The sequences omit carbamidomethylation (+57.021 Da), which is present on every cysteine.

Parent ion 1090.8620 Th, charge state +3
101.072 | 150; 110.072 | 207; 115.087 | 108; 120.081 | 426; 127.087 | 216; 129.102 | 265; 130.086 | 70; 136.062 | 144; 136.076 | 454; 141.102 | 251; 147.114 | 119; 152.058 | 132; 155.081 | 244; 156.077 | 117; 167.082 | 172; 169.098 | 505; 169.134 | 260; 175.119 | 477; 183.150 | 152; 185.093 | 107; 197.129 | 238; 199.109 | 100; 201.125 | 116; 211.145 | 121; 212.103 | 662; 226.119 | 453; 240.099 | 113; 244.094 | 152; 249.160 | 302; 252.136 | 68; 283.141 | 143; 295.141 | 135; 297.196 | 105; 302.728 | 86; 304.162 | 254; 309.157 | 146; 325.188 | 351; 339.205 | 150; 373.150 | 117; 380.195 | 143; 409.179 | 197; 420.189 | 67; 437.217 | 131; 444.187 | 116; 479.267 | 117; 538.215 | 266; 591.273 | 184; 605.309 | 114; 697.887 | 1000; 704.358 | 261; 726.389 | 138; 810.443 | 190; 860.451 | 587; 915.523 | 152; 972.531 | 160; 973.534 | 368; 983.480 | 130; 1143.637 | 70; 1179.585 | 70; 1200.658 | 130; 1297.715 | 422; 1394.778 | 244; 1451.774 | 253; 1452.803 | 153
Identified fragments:
  175.12 y1+ +R
  304.16 y2+ +E
  591.27 y5+ +ASE
  704.36 y6+ +I
  860.45 y8+ +GV
  973.53 y9+ +I
  1143.64 y11+ +GL
  1200.66 y12+ +G
  1297.72 y13+ +P
  1394.78 y14+ +P
  697.89 y14++
  1451.77 y15+ +G
  810.44 y17++ +PA
  244.09 b2+ +EN
  373.15 b3-H2O+
  444.19 b4-H2O+
  1179.59 b13-H3PO4+
  127.09 internal GP-CO
  141.10 internal PA-CO
  155.08 internal GP
  169.10 internal PA
  169.13 internal PV-CO
  197.13 internal PV
  212.10 internal PN
  226.12 internal PAG
  252.14 internal GPP
  283.14 internal NPA
  309.16 internal PNP
  325.19 internal PGGL
  380.20 internal PNPA
  437.22 internal PNPAG
  120.08 imm(F)
  136.08 imm(Y)
Peptide call: ENFALGGGS(ph)PAPVYPNPAGPPGGLIGVIASEER
Confidence in the match: tentative
Other candidates: ENFALGGGSPAPVY(ph)PNPAGPPGGLIGVIASEER [doubtful]
Source protein: Uncharacterized protein (NCU09370, V5IQW5)
Location: 611-643
Species: Neurospora crassa

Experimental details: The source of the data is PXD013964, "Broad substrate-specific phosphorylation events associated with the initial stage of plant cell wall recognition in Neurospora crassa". Derived from Neurospora crassa. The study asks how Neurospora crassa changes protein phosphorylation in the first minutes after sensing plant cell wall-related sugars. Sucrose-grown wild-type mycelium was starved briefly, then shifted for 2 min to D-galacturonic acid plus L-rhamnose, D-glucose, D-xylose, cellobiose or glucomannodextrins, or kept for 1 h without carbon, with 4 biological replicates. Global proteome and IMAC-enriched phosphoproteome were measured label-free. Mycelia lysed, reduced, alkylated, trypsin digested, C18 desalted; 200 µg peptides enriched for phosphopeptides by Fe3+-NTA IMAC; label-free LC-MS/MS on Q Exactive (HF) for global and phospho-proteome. Proteolysis was carried out with trypsin.